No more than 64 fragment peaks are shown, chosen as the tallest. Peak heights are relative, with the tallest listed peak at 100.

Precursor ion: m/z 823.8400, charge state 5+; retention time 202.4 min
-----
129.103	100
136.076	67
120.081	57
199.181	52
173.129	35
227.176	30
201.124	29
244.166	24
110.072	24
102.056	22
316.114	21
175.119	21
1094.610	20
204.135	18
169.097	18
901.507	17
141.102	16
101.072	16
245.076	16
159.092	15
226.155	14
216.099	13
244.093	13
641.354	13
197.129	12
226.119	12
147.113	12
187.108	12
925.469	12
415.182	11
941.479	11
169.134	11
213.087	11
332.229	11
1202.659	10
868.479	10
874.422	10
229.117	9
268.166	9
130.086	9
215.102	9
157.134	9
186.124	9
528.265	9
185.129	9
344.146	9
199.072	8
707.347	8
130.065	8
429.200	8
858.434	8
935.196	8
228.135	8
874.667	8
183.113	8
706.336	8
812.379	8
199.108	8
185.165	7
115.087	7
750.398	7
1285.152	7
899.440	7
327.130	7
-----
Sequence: LIVDEAINEDNSVVSLSQPKMDELQLFRGDTVLLKGK via the M+1 peak
Reliability: unlikely, 25%
Not ruled out: LIVDEAINEDNSVVSLSQ(deam)PKMDELQLFRGDTVLLKGK - unlikely, 20%; LIVDEAINEDN(deam)SVVSLSQPKMDELQLFRGDTVLLKGK - unlikely, 10%; something unlisted - possible, 45%
Observed mass: 4114.164 Da (M+1 peak)
Annotation for the leading candidate:
- 147.113: y1
- 204.135: y2
- 332.229: y3
- 1094.610: y19^2+
- 901.507: y24^3+
- 227.176: b2
- 641.354: b6
- 868.479: b8
- 129.103: y1-H2O
- 130.086: y1-NH3
- 186.124: y2-H2O
- 187.108: y2-NH3
- 199.181: a2
- 316.114: DEA internal
- 344.146: VDE internal
- 415.182: VDEA internal
- 429.200: DEAI internal
- 101.072: immonium Q
- 102.056: immonium E
- 120.081: immonium F

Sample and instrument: The biological source of the sample is Homo sapiens. Sample details: material: peripheral blood mononuclear cells; treatment: untreated control; extract: nuclear proteins; method: Q Exactive LC-MS/MS. The proteins underwent trypsin digestion. Method used for fragmentation: HCD.